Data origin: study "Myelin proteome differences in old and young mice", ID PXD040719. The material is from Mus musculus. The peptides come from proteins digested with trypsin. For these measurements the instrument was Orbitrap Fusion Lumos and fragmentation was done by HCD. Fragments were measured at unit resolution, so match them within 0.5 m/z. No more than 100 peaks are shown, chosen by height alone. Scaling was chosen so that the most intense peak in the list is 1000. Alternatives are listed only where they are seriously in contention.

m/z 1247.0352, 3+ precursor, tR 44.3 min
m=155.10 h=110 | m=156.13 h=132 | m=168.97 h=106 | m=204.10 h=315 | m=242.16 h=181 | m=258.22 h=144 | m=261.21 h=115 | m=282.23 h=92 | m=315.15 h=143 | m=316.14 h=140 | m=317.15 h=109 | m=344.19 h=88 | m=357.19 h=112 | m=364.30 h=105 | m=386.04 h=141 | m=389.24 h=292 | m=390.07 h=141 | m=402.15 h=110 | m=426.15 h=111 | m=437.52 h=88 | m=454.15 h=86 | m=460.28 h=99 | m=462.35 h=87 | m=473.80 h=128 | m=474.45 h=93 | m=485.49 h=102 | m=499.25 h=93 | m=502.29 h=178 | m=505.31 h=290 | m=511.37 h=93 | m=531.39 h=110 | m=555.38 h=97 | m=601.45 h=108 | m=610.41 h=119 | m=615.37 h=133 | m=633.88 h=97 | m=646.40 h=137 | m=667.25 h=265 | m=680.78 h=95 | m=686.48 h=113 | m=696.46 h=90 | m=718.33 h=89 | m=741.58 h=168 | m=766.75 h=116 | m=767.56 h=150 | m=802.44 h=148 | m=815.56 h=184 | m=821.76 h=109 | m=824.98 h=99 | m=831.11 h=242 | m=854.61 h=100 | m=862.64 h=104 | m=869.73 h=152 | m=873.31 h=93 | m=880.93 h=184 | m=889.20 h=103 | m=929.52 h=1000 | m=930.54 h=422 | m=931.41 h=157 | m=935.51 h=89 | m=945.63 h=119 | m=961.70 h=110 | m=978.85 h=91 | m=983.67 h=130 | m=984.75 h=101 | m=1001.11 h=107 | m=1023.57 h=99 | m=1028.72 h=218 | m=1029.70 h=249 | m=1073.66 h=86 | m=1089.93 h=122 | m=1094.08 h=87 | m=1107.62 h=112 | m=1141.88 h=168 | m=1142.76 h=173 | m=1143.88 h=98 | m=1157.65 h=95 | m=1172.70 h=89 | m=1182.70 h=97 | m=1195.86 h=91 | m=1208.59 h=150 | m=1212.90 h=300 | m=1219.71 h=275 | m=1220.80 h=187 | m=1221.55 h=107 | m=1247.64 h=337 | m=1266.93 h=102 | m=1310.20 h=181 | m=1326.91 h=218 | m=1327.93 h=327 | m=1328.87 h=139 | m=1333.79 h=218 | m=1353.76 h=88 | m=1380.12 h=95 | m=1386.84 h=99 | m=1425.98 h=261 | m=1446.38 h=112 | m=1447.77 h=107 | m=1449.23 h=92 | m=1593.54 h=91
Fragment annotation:
mz,ion
929.52,y9
930.54,y9 isotope
1212.90,y12
389.24,b3
505.31,y5
1219.71,b10
1425.98,y14
1326.91,y13
1028.72,y10
1220.80,b10 isotope
815.56,b7
242.16,b2
502.29,b4
1141.88,y11
615.37,b5
686.48,b6
1157.65,b20 2+
Peptide: LQFILAEEQFILSQVALLEQVNALVPVLDSASIK
Certainty: 0.90
PTMs: none
Molecular formula: C173H284N40O51
Monoisotopic mass: 3738.0859 Da
Backbone bonds with an ion: 14 of 33
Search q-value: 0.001
Residues the ladder does not order: L1-Q2, E8-F10, I11-Q20, P26-D29, S30-K34